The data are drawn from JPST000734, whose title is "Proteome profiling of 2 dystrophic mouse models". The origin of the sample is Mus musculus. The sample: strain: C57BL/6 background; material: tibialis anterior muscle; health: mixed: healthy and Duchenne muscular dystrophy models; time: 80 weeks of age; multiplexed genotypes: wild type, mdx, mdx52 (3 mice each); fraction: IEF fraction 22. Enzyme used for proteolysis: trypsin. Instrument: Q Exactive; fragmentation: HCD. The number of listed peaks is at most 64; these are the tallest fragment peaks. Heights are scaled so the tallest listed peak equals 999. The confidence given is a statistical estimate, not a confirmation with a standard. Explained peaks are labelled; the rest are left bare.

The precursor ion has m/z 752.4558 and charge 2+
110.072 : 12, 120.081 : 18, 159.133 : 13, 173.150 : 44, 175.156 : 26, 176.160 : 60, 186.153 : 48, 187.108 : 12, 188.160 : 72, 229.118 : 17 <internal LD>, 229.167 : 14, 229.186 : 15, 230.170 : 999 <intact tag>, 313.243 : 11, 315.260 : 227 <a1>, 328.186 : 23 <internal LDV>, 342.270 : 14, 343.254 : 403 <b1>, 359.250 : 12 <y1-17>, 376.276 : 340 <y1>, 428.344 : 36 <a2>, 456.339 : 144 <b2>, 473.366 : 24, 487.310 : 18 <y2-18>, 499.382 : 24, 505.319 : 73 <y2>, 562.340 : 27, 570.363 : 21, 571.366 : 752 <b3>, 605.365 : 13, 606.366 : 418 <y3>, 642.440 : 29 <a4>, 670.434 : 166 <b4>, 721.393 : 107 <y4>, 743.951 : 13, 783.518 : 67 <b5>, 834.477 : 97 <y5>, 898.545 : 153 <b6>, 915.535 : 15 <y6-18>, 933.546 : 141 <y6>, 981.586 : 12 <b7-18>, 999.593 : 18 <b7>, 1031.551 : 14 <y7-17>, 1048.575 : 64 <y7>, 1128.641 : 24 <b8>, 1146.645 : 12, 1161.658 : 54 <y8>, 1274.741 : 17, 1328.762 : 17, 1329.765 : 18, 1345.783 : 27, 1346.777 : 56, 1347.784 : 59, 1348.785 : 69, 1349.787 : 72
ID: (tmt)-LLDVLDTEK(tmt)
Estimated probability: 99%
PTMs: a TMT 6/10/11-plex tag on the N-terminus and a TMT 6/10/11-plex tag on K9; Chemical formula: C62[13C]8H120N12[15N]2O21; Calculated mass: 1502.8962 Da; Precursor error: +0.6 ppm; Intensity explained: 84%; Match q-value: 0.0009; Source protein: Coiled-coil domain-containing protein 91 (Ccdc91, Q9D8L5); Organism: Mus musculus; Measured neutral mass: 1502.897 Da; Residues the ladder does not order: none